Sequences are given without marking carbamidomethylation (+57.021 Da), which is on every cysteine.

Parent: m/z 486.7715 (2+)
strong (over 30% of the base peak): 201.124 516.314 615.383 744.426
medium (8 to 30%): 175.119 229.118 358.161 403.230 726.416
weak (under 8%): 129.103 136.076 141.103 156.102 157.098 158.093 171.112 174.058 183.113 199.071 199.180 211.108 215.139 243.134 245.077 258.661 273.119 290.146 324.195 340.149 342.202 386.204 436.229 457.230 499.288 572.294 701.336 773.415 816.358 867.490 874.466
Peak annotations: 175.119: y1; 290.146: y2; 403.230: y3; 516.314: y4; 258.661: y4++; 615.383: y5; 744.426: y6; 229.118: b2; 358.161: b3; 457.230: b4; 158.093: y1-NH3; 273.119: y2-NH3; 386.204: y3-NH3; 499.288: y4-NH3; 726.416: y6-H2O; 211.108: b2-H2O; 340.149: b3-H2O; 201.124: a2; 215.139: IE-CO internal; 243.134: IE internal; 324.195: IEV-H2O internal; 342.202: IEV internal
Ranking:
1) DIEVILDR - almost certain, 99%
Modifications: none | Chemical formula: C42H73N11O15 | Error: -0.3 ppm | Protein's organism: Trichoplusia ni | Measured neutral mass: 971.528 Da

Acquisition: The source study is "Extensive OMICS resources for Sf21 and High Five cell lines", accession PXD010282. Organisms in this study: Spodoptera frugiperda and Trichoplusia ni. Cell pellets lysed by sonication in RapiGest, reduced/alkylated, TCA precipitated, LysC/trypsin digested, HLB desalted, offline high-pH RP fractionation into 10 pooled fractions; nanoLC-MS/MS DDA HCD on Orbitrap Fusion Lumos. Enzyme used for proteolysis: trypsin. The peak lists were processed by MaxQuant, which moves fragments of known charge to their 1+ m/z.